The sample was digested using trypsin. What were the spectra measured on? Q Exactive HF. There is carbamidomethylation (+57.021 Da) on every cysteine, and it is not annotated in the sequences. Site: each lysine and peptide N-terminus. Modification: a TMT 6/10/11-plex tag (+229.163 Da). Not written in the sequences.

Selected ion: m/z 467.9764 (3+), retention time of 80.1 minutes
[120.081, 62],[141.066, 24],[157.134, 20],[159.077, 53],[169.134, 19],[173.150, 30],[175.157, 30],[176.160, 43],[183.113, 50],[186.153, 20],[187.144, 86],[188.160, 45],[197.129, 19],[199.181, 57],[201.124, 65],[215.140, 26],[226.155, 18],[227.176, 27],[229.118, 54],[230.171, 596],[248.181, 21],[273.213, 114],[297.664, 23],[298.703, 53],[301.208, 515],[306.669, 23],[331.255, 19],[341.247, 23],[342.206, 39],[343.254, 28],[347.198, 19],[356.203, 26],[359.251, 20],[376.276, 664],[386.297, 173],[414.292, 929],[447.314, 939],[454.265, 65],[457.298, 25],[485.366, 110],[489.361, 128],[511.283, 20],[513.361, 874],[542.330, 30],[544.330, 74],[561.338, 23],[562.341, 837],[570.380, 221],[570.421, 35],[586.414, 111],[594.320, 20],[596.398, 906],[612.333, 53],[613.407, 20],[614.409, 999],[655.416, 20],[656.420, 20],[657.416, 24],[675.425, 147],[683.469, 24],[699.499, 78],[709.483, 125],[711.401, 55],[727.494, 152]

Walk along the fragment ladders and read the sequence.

The precursor ion (m/z 467.9764, charge 3+) has a neutral mass of 1400.907 Da.

Starting from water plus a proton (19.018), the y series reads from the C-terminus:
y1 376.276: +357.258 = K(+229.16)
y2 447.314: +71.038 = A
y3 562.341: +115.027 = D
y4 675.425: +113.084 = L/I
What remains between the final y ion and the whole peptide (MH+)? 726.49 = an unassigned stretch

Reading the b ions from the N-terminus, with a proton (1.007) as the start:
b1 301.208: +300.201 = A with the terminal +229.16
b2 414.292: +113.084 = L/I
b3 513.361: +99.069 = V
b4 614.409: +101.048 = T
b5 727.494: +113.085 = L/I

Assigned peptide ALVTLLDAK, theoretical mass 1400.901 Da. These steps cannot tell L from I.

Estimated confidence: 0.99
Assignments: 183.113 (internal-VT-H2O), 187.144 (internal-TL-CO), 197.129 (internal-TL-H2O), 199.181 (internal-LL-CO), 201.124 (internal-VT), 215.140 (internal-TL), 227.176 (internal-LL), 229.118 (internal-LD), 230.171 (tag ion), 273.213 (a1), 301.208 (b1), 342.206 (internal-LLD), 359.251 (y1-NH3), 376.276 (y1), 386.297 (a2), 414.292 (b2), 447.314 (y2), 485.366 (a3), 513.361 (b3), 544.330 (y3-H2O), 562.341 (y3), 586.414 (a4), 596.398 (b4-H2O), 614.409 (b4), 657.416 (y4-H2O), 675.425 (y4), 699.499 (a5), 709.483 (b5-H2O), 727.494 (b5)